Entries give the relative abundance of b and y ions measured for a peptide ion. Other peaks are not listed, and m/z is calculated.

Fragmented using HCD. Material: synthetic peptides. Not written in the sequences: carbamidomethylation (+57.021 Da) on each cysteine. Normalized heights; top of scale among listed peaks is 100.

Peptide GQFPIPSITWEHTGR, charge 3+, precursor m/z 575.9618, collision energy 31
186.09 42 b2
333.16 6 b3
333.19 1 y3
443.71 2 y7^2
470.25 7 y4
500.25 3 y8^2
543.77 5 y9^2
592.30 100 y10^2
599.29 6 y5
648.84 7 y11^2
697.36 7 y12^2
770.90 10 y13^2
785.37 8 y6
886.42 15 y7
999.50 4 y8
1086.53 6 y9
1183.59 35 y10
1296.67 2 y11

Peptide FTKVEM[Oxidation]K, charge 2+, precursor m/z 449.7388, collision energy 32
147.11 59 y1
249.12 29 b2
294.15 40 y2
325.68 39 y5^2
376.20 64 y6^2
423.19 14 y3
476.29 13 b4
522.26 100 y4
605.33 17 b5
650.35 93 y5
751.40 49 y6

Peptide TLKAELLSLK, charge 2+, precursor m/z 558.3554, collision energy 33
147.11 69 y1
215.14 22 b2
260.20 22 y2
347.23 19 y3
414.27 8 b4
451.29 84 y8^2
460.31 9 y4
507.83 9 y9^2
573.40 13 y5
656.40 12 b6
702.44 30 y6
769.48 5 b7
773.48 100 y7
901.57 80 y8

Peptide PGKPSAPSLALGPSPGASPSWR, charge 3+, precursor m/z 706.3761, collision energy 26
155.08 5 b2
175.12 3 y1
283.18 17 b3
418.24 8 b9^2
429.22 100 y8^2
453.76 33 b10^2
467.26 2 b5
472.73 8 y9^2
510.30 16 b11^2
521.26 51 y10^2
538.30 15 b6
538.81 17 b12^2
545.28 14 y4
549.77 37 y11^2
587.33 2 b13^2
606.31 16 y12^2
630.85 12 b14^2
632.32 14 y5
635.35 1 b7
641.83 4 y13^2
679.38 1 b15^2
703.35 7 y6
707.89 1 b16^2
722.38 2 b8
743.41 1 b17^2
760.37 17 y7
786.92 2 b18^2
790.41 5 y16^2
835.47 8 b9
857.43 89 y8
906.50 31 b10
917.98 5 y19^2
944.46 15 y9
1019.59 37 b11
1041.51 57 y10
1076.61 43 b12
1098.53 49 y11
1211.62 8 y12
1260.69 9 b14
1282.65 3 y13

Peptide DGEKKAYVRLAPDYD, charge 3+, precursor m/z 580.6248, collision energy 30
134.04 29 y1
297.11 14 y2
302.10 1 b3
509.19 4 y4
524.28 3 b9^2
558.29 3 b5
580.82 12 b10^2
616.34 27 b11^2
629.33 2 b6
664.87 10 b12^2
722.38 100 b13^2
803.91 17 b14^2

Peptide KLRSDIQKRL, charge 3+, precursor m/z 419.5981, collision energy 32
132.10 2 y1
243.16 1 b4^2
272.68 7 y4^2
288.20 7 y2
300.68 17 b5^2
329.22 15 y5^2
357.22 4 b6^2
416.30 41 y3
485.32 2 b4
508.30 57 y8^2
544.36 49 y4
564.85 100 y9^2
600.35 28 b5
657.44 15 y5
713.43 8 b6
772.47 2 y6
841.49 4 b7
859.50 7 y7

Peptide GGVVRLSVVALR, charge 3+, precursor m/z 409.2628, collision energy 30
115.05 3 b2
175.12 41 y1
214.12 5 b3
229.66 4 y4^2
235.15 15 b5^2
288.20 17 y2
359.24 56 y3
457.30 20 y8^2
458.31 48 y4
469.29 9 b5
506.83 100 y9^2
556.37 35 y10^2
557.38 17 y5
584.88 6 y11^2
644.41 8 y6
669.40 16 b7
757.49 5 y7
768.47 21 b8

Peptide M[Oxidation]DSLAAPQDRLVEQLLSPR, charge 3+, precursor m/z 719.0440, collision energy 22
263.07 35 b2
272.17 3 y2
350.10 18 b3
359.20 11 y3
421.74 1 y7^2
463.19 12 b4
472.29 9 y4
534.22 13 b5
585.37 3 y5
605.26 14 b6
605.87 3 y10^2
607.80 4 b11^2
657.33 6 b12^2
721.85 3 b13^2
727.41 2 y12^2
775.94 91 y13^2
785.88 5 b14^2
811.45 69 y14^2
846.97 100 y15^2
898.96 5 b16^2
903.52 37 y16^2
941.54 2 y8
947.03 37 y17^2
1004.54 8 y18^2
1313.65 1 b12

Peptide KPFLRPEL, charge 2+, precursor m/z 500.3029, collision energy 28
132.10 1 y1
226.15 6 b2
358.20 3 y3
434.76 4 b7^2
436.26 40 y7^2
514.30 5 y4
627.38 12 y5
642.41 1 b5
774.45 31 y6
871.50 100 y7

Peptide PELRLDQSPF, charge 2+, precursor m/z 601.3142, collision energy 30
166.09 2 y1
227.10 10 b2
263.14 100 y2
350.17 10 y3
362.70 3 b6^2
426.73 7 b7^2
470.25 11 b8^2
478.23 1 y4
496.29 4 b4
518.77 6 b9^2
609.37 1 b5
724.40 13 b6
852.46 17 b7
862.44 2 y7
939.49 56 b8
975.53 6 y8
1104.57 4 y9

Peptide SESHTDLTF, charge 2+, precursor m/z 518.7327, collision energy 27
166.09 100 y1
217.08 5 b2
267.13 31 y2
329.13 1 b6^2
385.67 3 b7^2
436.19 11 b8^2
441.17 6 b4
542.22 5 b5
657.25 24 b6
770.33 55 b7
820.38 4 y7
871.38 46 b8

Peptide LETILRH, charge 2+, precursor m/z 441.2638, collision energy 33
156.08 100 y1
243.13 35 b2
312.18 8 y2
320.20 5 y5^2
344.18 7 b3
425.26 31 y3
538.35 24 y4
639.39 97 y5
768.44 37 y6